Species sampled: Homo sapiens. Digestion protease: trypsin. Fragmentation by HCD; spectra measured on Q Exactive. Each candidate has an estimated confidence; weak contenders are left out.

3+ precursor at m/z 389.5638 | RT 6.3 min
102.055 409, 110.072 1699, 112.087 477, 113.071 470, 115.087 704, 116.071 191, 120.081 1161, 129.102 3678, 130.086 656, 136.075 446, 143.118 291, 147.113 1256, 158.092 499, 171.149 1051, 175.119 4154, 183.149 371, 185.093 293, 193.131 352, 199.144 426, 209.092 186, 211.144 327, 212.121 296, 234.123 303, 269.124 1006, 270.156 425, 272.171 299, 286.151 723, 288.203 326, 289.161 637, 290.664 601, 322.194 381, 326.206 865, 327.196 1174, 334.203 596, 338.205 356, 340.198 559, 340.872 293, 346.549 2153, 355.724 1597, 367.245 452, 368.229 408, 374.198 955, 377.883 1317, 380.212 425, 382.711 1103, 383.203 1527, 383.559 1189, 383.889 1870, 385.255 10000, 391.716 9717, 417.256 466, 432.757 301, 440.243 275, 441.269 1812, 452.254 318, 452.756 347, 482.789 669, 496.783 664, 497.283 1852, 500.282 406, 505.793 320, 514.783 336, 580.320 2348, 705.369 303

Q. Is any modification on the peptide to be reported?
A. Negative.

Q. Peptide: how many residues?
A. The peptide is 9 residues long.

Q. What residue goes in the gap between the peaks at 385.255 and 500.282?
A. The peaks are 115.027 apart, matching aspartate (D) with residue mass 115.027.

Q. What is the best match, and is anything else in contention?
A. ERPRKDPLR
Assignment confidence: 0.99

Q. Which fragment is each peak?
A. a1 (102.055); immonium R-NH3 (112.087); y1-NH3 (158.092); y1 (175.119); int. PL-CO (183.149); y3 2+ (193.131); int. PL (211.144); b2-NH3 (269.124); b4 2+ (270.156); b2 (286.151); y2 (288.203); b5 2+ (334.203); y8 3+ (346.549); y3-H2O (367.245); y3-NH3 (368.229); b6-H2O 2+ (382.711); b3 (383.203); parent-H2O 3+ (383.559); parent-NH3 3+ (383.889); y3 (385.255); b6 2+ (391.716); y7-NH3 2+ (432.757); b7 2+ (440.243); y7 2+ (441.269); b8 2+ (496.783); int. PRKD (497.283); y4 (500.282)